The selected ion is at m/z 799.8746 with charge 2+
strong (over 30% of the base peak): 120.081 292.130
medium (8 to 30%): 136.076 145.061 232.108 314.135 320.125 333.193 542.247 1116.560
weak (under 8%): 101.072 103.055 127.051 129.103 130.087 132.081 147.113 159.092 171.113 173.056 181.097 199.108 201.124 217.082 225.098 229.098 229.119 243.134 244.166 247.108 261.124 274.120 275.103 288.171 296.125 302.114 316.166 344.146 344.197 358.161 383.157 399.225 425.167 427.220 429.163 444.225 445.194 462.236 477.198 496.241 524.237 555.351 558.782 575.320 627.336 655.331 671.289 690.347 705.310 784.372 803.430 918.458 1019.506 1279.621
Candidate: [Carbamidomethyl]-DFYPTDIDIEWK, probability 75%; or D[Carbamidomethyl]FYPTDIDIEWK, probability 10%
Peak identities under the best match: 147.113 is y1 +K, 333.193 is y2 +W, 462.236 is y3 +E, 575.320 is y4 +I, 690.347 is y5 +D, 803.430 is y6 +I, 918.458 is y7 +D, 1019.506 is y8 +T, 1116.560 is y9 +P, 558.782 is y9²⁺, 1279.621 is y10 +Y, 173.056 is b1 +[Carbamidomethyl]-D, 320.125 is b2 +F, 129.103 is y1-H2O, 130.087 is y1-NH3, 316.166 is y2-NH3, 444.225 is y3-H2O, 302.114 is b2-H2O, 145.061 is a1, 292.130 is a2, 171.113 is PT-CO internal, 181.097 is PT-H2O internal, 199.108 is PT internal, 201.124 is DI-CO internal, 217.082 is TD internal, 229.119 is DI internal, 243.134 is IE internal, 261.124 is YP internal, 296.125 is PTD-H2O internal, 314.135 is PTD internal, 344.146 is DID internal, 358.161 is DIE internal, 427.220 is PTDI internal, 445.194 is TDID internal, 477.198 is YPTD internal, 542.247 is PTDID internal, 655.331 is PTDIDI internal, 120.081 is Imm-F, 136.076 is Imm-Y, 159.092 is Imm-W

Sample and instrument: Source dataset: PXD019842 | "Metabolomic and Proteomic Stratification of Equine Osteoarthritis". The sample material stems from Equus caballus. Synovial fluid treated with hyaluronidase and filtered; native or ProteoMiner-depleted; trypsin (plus Lys-C for depleted) digestion; nanoLC Q Exactive, 60, 90 or 120 min gradients. The proteins were cleaved with trypsin. Instrument: Q Exactive.